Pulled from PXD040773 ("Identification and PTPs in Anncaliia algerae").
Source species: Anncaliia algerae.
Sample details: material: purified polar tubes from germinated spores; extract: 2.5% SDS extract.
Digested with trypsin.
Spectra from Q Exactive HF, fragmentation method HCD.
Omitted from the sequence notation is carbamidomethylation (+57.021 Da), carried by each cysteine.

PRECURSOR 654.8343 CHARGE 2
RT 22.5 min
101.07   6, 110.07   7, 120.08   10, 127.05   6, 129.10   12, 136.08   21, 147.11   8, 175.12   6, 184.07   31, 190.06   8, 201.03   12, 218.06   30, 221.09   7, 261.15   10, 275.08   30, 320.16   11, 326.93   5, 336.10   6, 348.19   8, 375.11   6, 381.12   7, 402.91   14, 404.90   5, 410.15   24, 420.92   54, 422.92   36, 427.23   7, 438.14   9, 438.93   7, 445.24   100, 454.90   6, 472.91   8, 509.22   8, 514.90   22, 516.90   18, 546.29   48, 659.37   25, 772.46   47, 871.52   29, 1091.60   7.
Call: GCGYVLITPSGGK [firm]
Modifications: only the fixed ones
Calculated mass: 1307.6544 Da
Intensity explained: 62%
Bond coverage: 10 of 12
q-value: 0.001
Neutral mass: 1307.654 Da
Order not shown by the fragments: G1-C2
Ions assigned:
147.11: y_1
261.15: y_3
348.19: y_4
445.24: y_5
546.29: y_6
659.37: y_7
772.46: y_8
871.52: y_9
1091.60: y_11
218.06: b_2
275.08: b_3
438.14: b_4
129.10: y_1-H2O
427.23: y_5-H2O
190.06: a_2
410.15: a_4
221.09: internal GY
320.16: internal GYV
381.12: internal CGY
136.08: Y immonium